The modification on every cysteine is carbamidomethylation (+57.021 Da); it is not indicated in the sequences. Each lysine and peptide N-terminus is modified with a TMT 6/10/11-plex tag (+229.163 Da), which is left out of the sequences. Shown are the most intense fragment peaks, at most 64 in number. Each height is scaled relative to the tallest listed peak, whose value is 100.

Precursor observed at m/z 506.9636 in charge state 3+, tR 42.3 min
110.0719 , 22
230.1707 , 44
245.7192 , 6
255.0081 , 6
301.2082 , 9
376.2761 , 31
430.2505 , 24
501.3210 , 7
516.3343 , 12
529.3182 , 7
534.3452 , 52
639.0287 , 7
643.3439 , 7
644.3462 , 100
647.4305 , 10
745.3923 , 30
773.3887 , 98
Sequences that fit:
- AEVDEVLGTK	0.99
Modifications: only the fixed ones
Calculated mass: 1517.8707 Da
Share of listed intensity explained: 90%
Bonds covered: 8 of 9
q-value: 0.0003
Observed mass: 1517.869 Da
Residues whose order the peaks leave open: G8-T9
Interpreted peaks: 230.17 intact tag, 301.21 b1, 376.28 y1, 430.25 b2, 501.32 a3, 516.33 y3-18, 529.32 b3, 534.35 y3, 644.35 b4, 647.43 y4, 745.39 a5, 773.39 b5

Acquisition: Sampled organism(s): Danio rerio. Sample conditions: material: liver; time: 21 days exposure. The digestion used trypsin. The peptides were measured on Q Exactive.